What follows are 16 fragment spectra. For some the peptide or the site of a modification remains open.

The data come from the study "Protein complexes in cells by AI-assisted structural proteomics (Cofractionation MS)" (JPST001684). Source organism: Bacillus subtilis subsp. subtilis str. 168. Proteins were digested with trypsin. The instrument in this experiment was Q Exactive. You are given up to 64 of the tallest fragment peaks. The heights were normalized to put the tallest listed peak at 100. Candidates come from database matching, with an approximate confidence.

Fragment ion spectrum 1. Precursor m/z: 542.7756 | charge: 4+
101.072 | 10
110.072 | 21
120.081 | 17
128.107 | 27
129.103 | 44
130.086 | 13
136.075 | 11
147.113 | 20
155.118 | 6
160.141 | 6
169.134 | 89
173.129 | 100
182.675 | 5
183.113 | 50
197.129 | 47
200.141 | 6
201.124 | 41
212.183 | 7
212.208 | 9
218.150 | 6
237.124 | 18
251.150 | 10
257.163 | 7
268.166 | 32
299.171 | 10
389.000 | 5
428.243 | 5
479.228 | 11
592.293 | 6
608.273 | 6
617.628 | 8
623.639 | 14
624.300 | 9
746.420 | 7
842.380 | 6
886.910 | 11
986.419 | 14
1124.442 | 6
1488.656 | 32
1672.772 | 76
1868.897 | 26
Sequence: VTVPVAIHLDHGSSFESC[+71.0371]AK - 90%
Protein match: Probable fructose-bisphosphate aldolase (fbaA, P13243)
Ion assignments: 110.072: immonium H; 120.081: immonium F; 129.103: y1-H2O; 130.086: y1-NH3; 147.113: y1; 169.134: VP-CO internal; 173.129: a2; 183.113: b2-H2O; 197.129: VP internal; 200.141: y2-H2O; 201.124: b2; 218.150: y2; 251.150: IH internal; 268.166: PVA internal; 479.228: y4; 608.273: y5; 623.639: y17^3; 842.380: y7; 986.419: y9; 1488.656: y13; 1672.772: y15; 1868.897: y17

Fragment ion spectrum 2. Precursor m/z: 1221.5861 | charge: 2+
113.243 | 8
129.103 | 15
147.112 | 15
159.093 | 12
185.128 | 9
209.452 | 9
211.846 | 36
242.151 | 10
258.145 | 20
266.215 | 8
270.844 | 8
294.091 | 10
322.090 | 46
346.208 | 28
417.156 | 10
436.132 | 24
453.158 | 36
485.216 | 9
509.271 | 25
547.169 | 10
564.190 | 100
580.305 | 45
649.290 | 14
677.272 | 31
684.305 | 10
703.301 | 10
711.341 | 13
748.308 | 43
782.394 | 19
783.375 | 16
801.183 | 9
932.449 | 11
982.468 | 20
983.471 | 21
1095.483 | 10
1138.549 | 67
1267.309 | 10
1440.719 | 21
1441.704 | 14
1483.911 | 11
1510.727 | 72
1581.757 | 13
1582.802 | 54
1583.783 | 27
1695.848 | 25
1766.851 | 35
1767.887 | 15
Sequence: M[+15.9949]C[+71.0371]NQIAIAAGMIGVAEAMAYAQK - 90%
Protein match: Uncharacterized oxidoreductase YkwC (ykwC, O34948)
Ion assignments: 129.103: y1-H2O; 147.112: y1; 185.128: IA internal; 242.151: QI internal; 258.145: y2-NH3; 294.091: a2; 322.090: b2; 346.208: y3; 417.156: C[+71.0371]NQ internal; 436.132: b3; 509.271: y4; 547.169: b4-NH3; 564.190: b4; 580.305: y5; 677.272: b5; 711.341: y6; 748.308: b6; 782.394: y7; 932.449: b8; 982.468: y9; 983.471: y9 iso1; 1138.549: y11; 1510.727: y15; 1581.757: y16

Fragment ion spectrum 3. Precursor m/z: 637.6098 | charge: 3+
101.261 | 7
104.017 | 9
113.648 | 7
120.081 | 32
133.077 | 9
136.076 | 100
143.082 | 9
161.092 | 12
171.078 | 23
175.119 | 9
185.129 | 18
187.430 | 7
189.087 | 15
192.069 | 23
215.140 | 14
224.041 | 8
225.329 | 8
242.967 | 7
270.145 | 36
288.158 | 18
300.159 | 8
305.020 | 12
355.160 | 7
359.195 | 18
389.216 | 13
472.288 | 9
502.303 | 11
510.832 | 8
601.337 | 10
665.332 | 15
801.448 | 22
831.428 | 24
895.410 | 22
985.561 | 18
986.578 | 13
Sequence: DM[+15.9949]QDSFYITEETLM[+15.9949]R - 60%
Ion assignments: 120.081: immonium F; 136.076: immonium Y; 175.119: y1; 472.288: y4-CH4SO; 665.332: y5; 895.410: y7

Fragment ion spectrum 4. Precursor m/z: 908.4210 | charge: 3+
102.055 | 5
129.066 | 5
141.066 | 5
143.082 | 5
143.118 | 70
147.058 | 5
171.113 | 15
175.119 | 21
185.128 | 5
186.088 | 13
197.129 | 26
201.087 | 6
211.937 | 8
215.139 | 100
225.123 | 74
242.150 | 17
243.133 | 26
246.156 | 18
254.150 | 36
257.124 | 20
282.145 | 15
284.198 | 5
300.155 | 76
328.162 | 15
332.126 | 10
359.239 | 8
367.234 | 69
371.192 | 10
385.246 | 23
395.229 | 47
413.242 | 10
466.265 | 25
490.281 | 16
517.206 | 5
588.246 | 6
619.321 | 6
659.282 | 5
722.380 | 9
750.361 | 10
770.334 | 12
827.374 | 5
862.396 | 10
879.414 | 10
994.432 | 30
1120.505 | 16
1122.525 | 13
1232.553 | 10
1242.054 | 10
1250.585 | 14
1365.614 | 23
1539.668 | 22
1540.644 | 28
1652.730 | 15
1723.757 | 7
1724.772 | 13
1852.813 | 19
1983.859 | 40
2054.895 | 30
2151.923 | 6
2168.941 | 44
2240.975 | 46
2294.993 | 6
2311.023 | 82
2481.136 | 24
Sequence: ELGIAANAMEALC[+71.0371]DQKDEMEMIAR - 90%
Protein match: Glutamine--fructose-6-phosphate aminotransferase [isomerizing] (glmS, P0CI73)
Ion assignments: 102.055: a1; 143.082: AA internal; 143.118: LG-CO internal; 171.113: LG internal; 175.119: y1; 185.128: IA internal; 186.088: AN internal; 201.087: EA internal; 215.139: a2; 225.123: b2-H2O; 242.150: GIA internal; 243.133: b2; 246.156: y2; 257.124: AAN internal; 282.145: b3-H2O; 284.198: LGI internal; 300.155: b3; 328.162: AANA internal; 332.126: AME internal; 359.239: y3; 385.246: a4; 395.229: b4-H2O; 413.242: b4; 466.265: b5-H2O; 490.281: y4; 619.321: y5; 722.380: b8-H2O; 750.361: y6; 770.334: y12^2; 862.396: y14^2; 879.414: y7; 994.432: y8; 1120.505: y19^2; 1122.525: y9; 1250.585: y10; 1365.614: y11; 1539.668: y12; 1652.730: y13; 1723.757: y14; 1724.772: y14 iso1; 1852.813: y15; 1983.859: y16; 2054.895: y17; 2151.923: y18-NH3; 2168.941: y18; 2311.023: y20; 2481.136: y22

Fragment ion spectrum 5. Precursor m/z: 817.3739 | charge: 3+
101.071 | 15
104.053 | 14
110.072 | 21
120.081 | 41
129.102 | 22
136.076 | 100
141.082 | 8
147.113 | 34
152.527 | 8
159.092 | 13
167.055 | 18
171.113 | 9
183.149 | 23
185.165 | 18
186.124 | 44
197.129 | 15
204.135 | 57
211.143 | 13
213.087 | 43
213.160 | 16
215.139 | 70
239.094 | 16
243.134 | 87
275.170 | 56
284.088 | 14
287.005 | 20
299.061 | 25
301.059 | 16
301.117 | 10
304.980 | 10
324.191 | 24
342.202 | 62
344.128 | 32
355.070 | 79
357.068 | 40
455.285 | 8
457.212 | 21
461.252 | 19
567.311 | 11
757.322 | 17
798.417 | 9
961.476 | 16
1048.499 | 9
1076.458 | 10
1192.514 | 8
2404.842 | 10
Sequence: EIVLPDMLGQDYSSM[+15.9949]MYWAGK - 45%; alternatively EIVLPDMLGQDYSSMM[+15.9949]YWAGK - 45%
Positional isomers that this scan does not fully resolve.
Protein match: Uncharacterized protein YslB (yslB, P42955)
Ion assignments for the first candidate: 101.071: immonium Q; 104.053: immonium M; 129.102: y1-H2O; 136.076: immonium Y; 147.113: y1; 159.092: immonium W; 171.113: LG internal; 183.149: LP-CO internal; 185.165: IV-CO internal; 186.124: y2-H2O; 204.135: y2; 211.143: LP internal; 213.087: PD internal; 213.160: IV internal; 215.139: a2; 243.134: b2; 275.170: y3; 301.117: GQD internal; 324.191: b3-H2O; 342.202: b3; 344.128: PDM internal; 455.285: b4; 457.212: LPDM internal; 461.252: y4; 798.417: b7; 1076.458: y9

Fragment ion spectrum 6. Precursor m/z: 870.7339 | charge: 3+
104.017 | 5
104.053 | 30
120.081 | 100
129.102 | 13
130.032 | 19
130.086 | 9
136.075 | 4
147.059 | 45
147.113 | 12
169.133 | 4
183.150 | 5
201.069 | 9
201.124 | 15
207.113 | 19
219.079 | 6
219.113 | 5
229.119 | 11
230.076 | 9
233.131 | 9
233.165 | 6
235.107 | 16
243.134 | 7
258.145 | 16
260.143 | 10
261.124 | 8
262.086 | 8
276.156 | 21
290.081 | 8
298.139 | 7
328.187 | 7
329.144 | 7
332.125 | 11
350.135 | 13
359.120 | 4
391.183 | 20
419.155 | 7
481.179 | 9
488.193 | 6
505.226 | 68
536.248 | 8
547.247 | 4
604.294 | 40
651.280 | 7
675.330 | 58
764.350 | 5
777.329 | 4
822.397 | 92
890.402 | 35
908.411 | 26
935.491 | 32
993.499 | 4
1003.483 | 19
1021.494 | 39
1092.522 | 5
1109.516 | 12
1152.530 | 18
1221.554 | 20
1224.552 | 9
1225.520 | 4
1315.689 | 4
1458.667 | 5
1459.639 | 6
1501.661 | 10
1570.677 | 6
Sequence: IPYFQDGSIMSFDC[+71.0371]LFAVNDEK - 90%
Protein match: Uncharacterized ATPase YjoB (yjoB, O34703)
Ion assignments: 104.053: immonium M; 120.081: immonium F; 129.102: y1-H2O; 130.086: y1-NH3; 136.075: immonium Y; 147.113: y1; 183.150: a2; 201.069: MS-H2O internal; 201.124: SI internal; 207.113: SF-CO internal; 219.079: MS internal; 219.113: FA internal; 230.076: ND internal; 235.107: SF internal; 258.145: y2-H2O; 261.124: PY internal; 262.086: DC[+71.0371]-CO internal; 276.156: y2; 290.081: DC[+71.0371] internal; 329.144: VND internal; 332.125: SFD-H2O internal; 350.135: SFD internal; 359.120: NDE internal; 391.183: y3; 488.193: y4-NH3; 505.226: y4; 536.248: PYFQ internal; 604.294: y5; 651.280: PYFQD internal; 675.330: y6; 764.350: b6; 822.397: y7; 890.402: b8-H2O; 908.411: b8; 935.491: y8; 993.499: a9; 1003.483: b9-H2O; 1021.494: b9; 1092.522: y9-NH3; 1109.516: y9; 1152.530: b10; 1221.554: b11-H2O; 1224.552: y10; 1458.667: y12; 1501.661: b13

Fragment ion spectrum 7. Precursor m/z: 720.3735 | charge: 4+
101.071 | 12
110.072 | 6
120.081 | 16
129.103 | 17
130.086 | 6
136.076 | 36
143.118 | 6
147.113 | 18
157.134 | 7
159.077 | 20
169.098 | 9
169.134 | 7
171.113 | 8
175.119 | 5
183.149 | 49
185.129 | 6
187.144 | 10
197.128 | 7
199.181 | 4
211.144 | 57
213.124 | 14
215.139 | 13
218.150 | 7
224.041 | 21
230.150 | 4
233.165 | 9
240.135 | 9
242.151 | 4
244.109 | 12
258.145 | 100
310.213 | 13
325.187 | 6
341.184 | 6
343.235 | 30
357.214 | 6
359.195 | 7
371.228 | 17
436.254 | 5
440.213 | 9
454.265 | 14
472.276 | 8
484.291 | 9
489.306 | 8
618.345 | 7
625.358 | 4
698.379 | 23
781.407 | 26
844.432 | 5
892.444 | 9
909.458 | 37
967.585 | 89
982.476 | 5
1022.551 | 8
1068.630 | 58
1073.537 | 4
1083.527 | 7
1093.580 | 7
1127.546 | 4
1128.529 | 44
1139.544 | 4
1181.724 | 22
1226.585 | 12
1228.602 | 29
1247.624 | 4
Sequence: IGSLVSQC[+71.0371]MKEPVQDVAIQYEGTIAK - 90%
Protein match: D-3-phosphoglycerate dehydrogenase (serA, P35136)
Ion assignments: 101.071: immonium Q; 129.103: y1-H2O; 130.086: y1-NH3; 136.076: immonium Y; 143.118: a2; 147.113: y1; 171.113: b2; 218.150: y2; 230.150: a3; 240.135: b3-H2O; 258.145: b3; 325.187: PVQ internal; 343.235: a4; 357.214: GSLV internal; 371.228: b4; 440.213: PVQD internal; 454.265: KEPV internal; 472.276: y5-NH3; 489.306: y5; 618.345: y6; 781.407: y7; 892.444: y8-NH3; 909.458: y8; 1022.551: y9; 1093.580: y10; 1247.624: b11

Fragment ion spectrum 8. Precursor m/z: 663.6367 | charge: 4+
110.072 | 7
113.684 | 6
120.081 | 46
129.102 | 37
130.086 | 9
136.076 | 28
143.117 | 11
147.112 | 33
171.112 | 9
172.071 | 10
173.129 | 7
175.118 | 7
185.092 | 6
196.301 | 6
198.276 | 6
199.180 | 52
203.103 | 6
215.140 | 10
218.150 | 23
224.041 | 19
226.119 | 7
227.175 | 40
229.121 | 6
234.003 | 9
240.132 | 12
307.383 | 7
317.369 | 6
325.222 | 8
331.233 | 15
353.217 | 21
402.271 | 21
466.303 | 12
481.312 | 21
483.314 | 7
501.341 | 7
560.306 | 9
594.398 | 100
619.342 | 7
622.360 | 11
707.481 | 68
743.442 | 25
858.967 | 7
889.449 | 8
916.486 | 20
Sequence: KPAALIILDGFGLRNETVGNAVALAK - 90%
Protein match: 2,3-bisphosphoglycerate-independent phosphoglycerate mutase (gpmI, P39773)
Ion assignments: 120.081: immonium F; 129.102: y1-H2O; 130.086: y1-NH3; 143.117: GL-CO internal; 147.112: y1; 171.112: GL internal; 172.071: GN internal; 199.180: LI-CO internal; 218.150: y2; 227.175: LI internal; 240.132: PAA internal; 331.233: y3; 353.217: PAAL internal; 402.271: y4; 466.303: PAALI internal; 481.312: b5; 501.341: y5; 594.398: b6; 707.481: b7; 743.442: y8; 858.967: y17^2; 916.486: y18^2

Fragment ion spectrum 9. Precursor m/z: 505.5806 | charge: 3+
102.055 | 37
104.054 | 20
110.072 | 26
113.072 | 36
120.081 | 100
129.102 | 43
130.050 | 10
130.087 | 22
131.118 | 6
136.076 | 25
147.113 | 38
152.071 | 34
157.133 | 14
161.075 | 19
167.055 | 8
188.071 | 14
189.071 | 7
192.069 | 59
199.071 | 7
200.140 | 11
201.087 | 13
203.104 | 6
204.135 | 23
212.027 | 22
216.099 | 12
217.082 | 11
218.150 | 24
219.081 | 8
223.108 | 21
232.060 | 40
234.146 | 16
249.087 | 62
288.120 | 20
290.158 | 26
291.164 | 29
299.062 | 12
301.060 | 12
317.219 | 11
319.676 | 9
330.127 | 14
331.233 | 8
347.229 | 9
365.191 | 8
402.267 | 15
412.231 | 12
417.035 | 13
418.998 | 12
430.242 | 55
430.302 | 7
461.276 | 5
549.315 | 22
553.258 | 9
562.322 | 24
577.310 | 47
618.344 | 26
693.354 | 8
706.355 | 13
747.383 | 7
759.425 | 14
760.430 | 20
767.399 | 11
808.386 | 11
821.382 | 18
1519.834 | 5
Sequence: RVSSFEDMTNLSK as its M+1 isotope - 90%
Ion assignments: 102.055: immonium E; 104.054: immonium M; 120.081: immonium F; 129.102: y1-H2O; 130.087: y1-NH3; 147.113: y1; 234.146: y2; 347.229: y3; 412.231: b4-H2O; 430.242: b4; 461.276: y4; 549.315: a5; 562.322: y5; 577.310: b5; 706.355: b6; 808.386: y7; 821.382: b7

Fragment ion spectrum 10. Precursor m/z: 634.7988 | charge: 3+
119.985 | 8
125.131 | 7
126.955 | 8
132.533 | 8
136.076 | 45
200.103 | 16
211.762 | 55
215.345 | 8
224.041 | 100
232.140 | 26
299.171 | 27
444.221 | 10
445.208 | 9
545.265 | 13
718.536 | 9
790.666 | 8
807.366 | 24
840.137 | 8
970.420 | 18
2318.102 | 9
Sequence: not identified

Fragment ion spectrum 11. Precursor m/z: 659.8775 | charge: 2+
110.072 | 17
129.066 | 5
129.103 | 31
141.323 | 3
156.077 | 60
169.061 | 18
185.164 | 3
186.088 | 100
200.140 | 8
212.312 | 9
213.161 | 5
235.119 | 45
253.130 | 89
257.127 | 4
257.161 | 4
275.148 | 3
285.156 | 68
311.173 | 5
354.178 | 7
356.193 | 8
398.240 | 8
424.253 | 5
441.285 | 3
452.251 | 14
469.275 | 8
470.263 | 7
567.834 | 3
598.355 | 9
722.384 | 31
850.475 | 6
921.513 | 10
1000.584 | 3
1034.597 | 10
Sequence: none found

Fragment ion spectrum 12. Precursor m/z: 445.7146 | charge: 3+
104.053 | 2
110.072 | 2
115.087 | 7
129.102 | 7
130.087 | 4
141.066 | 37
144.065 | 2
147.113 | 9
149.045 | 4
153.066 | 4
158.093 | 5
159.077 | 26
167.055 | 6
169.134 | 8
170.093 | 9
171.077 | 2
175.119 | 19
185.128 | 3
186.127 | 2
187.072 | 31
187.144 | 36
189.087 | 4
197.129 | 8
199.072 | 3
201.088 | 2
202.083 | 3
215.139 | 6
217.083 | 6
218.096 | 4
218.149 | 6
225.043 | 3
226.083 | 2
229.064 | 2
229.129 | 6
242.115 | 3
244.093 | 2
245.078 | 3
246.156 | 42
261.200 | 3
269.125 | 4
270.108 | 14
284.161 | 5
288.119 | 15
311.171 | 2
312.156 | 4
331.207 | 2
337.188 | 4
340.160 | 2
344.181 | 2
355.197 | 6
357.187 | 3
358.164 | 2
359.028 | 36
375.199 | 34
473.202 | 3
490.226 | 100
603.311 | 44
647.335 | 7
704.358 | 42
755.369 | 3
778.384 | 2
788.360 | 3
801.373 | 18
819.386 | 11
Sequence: none found

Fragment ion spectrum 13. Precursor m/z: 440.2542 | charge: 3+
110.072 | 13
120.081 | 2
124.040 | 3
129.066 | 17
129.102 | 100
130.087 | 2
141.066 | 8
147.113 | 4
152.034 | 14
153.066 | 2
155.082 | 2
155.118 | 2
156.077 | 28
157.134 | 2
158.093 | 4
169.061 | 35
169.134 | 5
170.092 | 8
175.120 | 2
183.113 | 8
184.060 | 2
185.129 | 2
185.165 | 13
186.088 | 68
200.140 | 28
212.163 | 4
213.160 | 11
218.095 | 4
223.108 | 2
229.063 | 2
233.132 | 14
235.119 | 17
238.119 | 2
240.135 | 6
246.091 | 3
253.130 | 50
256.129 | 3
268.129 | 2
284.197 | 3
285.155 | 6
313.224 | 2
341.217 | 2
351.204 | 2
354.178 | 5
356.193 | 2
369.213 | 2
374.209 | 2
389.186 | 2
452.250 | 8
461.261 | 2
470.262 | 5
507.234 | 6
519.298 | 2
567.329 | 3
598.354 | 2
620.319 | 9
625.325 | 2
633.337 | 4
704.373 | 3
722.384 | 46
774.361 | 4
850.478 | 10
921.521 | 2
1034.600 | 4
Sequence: unassigned

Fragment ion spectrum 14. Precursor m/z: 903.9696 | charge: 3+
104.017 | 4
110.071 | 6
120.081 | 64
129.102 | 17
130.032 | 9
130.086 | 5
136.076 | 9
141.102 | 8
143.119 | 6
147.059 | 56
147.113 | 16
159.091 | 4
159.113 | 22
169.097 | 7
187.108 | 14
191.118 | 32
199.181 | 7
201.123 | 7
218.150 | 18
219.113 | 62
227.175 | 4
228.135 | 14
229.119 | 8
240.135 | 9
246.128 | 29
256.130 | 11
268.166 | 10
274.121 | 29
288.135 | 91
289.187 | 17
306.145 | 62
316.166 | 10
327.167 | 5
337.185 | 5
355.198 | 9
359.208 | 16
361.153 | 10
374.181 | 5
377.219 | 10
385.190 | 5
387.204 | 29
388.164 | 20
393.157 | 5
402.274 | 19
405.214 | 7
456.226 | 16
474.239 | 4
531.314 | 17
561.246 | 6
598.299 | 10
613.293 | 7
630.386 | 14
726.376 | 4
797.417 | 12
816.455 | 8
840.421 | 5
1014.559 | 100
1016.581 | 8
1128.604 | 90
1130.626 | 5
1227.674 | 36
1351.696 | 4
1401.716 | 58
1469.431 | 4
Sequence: unassigned

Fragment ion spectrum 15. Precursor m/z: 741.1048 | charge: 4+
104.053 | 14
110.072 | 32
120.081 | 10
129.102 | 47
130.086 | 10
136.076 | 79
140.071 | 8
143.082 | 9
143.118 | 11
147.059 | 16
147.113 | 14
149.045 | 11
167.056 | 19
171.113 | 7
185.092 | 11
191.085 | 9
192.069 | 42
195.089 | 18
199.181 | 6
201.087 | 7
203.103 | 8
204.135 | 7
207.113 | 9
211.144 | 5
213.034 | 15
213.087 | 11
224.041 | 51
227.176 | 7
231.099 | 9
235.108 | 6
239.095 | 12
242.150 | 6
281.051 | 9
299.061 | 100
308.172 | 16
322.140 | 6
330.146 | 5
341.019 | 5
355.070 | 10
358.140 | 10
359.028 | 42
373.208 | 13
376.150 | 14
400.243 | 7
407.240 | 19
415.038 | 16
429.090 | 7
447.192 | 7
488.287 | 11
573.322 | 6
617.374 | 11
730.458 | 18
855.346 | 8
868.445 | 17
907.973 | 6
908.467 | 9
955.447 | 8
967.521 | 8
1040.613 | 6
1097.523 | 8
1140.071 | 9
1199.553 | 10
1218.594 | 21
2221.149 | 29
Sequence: no peptide assigned

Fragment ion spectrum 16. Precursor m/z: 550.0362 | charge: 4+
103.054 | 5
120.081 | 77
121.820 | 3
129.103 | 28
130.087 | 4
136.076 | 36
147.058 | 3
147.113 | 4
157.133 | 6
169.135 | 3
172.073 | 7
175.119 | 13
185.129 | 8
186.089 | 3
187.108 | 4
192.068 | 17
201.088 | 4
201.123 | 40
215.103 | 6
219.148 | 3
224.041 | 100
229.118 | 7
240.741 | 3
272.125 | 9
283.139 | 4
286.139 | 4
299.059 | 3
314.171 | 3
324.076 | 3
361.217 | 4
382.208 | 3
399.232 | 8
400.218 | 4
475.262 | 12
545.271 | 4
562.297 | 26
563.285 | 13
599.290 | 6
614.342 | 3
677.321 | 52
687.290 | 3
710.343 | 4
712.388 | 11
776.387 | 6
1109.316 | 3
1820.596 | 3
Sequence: unassigned